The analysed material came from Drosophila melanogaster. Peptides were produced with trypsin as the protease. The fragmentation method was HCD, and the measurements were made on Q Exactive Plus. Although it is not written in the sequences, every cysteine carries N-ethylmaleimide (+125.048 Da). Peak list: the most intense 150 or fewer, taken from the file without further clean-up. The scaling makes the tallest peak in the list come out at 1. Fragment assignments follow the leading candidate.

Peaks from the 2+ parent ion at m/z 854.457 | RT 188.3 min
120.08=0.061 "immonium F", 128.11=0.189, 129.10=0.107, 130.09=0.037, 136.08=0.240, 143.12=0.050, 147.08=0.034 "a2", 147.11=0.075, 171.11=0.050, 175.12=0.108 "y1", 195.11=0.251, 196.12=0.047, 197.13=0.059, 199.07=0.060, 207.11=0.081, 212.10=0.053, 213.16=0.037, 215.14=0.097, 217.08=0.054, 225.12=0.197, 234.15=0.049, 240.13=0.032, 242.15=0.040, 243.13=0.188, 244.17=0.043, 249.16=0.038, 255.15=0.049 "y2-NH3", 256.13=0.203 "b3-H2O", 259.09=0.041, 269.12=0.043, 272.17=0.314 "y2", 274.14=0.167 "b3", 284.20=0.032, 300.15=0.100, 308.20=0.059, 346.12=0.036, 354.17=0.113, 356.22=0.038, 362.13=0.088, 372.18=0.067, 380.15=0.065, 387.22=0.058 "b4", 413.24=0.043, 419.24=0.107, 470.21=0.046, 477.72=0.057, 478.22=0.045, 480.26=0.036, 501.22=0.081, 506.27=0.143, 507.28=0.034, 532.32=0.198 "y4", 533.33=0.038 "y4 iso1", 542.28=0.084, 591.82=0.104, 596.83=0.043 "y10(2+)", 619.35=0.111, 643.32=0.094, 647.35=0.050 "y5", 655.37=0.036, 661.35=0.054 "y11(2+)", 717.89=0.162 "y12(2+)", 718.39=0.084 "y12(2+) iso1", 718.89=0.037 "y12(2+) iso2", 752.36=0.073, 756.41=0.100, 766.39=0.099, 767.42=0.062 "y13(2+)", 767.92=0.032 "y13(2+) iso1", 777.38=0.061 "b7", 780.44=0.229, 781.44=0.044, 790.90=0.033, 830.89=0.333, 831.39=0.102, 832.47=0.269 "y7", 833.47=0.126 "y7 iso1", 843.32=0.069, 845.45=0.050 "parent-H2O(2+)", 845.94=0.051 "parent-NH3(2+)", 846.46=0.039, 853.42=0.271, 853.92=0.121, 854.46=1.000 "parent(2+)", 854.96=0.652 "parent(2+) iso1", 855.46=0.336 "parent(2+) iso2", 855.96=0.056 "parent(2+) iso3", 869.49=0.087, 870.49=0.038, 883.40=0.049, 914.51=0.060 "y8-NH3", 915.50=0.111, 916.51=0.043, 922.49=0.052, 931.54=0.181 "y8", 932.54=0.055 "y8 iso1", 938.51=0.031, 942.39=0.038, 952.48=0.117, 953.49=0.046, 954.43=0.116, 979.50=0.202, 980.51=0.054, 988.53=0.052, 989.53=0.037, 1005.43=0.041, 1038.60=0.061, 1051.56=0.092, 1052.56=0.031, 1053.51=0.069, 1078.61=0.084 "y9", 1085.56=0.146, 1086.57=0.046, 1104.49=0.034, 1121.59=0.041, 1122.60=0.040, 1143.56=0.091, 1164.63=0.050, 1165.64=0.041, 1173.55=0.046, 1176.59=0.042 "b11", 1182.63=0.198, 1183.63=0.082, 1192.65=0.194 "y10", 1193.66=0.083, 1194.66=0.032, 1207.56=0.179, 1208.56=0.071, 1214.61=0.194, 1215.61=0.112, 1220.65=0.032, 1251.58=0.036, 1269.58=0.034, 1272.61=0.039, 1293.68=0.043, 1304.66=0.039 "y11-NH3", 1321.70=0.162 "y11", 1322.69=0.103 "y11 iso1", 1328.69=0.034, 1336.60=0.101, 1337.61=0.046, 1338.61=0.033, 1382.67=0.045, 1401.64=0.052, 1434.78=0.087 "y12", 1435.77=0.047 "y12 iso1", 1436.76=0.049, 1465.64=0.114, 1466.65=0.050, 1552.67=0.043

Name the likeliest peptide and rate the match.
  SSVLENFVGKDFLPR (confidence 99%)

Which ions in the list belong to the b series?
b3, b4, b7 and b11.

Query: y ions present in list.
y1, y2, y4, y5, y7, y8, y9, y10, y11, y12 and y13.

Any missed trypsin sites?
1 missed: after K10.